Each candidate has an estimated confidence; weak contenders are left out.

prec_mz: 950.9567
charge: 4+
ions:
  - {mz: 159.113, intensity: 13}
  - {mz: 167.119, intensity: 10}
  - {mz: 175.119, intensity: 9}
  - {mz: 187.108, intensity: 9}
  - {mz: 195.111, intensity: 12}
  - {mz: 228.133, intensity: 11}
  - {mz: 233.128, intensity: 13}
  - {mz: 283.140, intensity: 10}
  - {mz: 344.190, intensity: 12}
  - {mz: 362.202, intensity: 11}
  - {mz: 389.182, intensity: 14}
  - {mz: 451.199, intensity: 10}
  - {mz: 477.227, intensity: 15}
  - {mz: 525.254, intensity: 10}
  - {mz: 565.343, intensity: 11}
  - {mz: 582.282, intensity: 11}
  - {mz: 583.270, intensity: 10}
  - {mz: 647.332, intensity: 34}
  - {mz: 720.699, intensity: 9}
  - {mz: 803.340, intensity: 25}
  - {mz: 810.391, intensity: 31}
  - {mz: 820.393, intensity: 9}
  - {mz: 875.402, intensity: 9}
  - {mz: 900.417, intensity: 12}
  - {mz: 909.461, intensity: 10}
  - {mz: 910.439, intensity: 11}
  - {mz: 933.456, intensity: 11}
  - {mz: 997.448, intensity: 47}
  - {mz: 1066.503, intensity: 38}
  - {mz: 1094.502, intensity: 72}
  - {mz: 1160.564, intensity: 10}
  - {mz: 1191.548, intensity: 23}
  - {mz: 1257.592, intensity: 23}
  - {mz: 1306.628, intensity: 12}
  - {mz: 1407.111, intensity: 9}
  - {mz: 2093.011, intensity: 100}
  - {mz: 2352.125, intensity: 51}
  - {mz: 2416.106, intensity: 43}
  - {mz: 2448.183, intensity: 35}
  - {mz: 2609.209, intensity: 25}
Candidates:
  YGPQYGHPPPPPPPPEYGPHADSPVLM(ox)VYGLDQSK | 0.90
Mods: oxidation on M27
Elemental formula: C176H250N42O51S
Precursor mass error: -0.1 ppm
Matched intensity: 67%
Bond coverage: 11 of 34
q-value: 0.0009
Taxon: Homo sapiens
Precursor neutral mass: 3799.798 Da
Order not fixed by the main ion series: Y1-H7, P14-E16, Y17-M27, G30-L31, Q33-K35
Ions assigned:
167.119 int(PP-CO)
195.111 int(PP)
283.140 int(GPQ)
344.190 y3-H2O
362.202 y3
389.182 int(PQY)
477.227 y4
647.332 y6
803.340 b7
810.391 y7
909.461 y8
997.448 b9
1066.503 a10
1094.502 b10
1191.548 b11
2093.011 y19
2352.125 y22-CH4SO
2416.106 y22

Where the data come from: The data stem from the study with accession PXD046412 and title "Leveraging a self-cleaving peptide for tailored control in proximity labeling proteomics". Species of origin: Homo sapiens. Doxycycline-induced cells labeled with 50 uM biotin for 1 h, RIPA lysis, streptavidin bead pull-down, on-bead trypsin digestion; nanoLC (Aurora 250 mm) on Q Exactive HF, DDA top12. Experimental condition: material: cells; extract: streptavidin pull-down of biotinylated proteins. Enzyme: trypsin. Instrument for these spectra: Q Exactive HF. Fragment peaks have been charge-reduced to 1+ wherever their charge could be determined.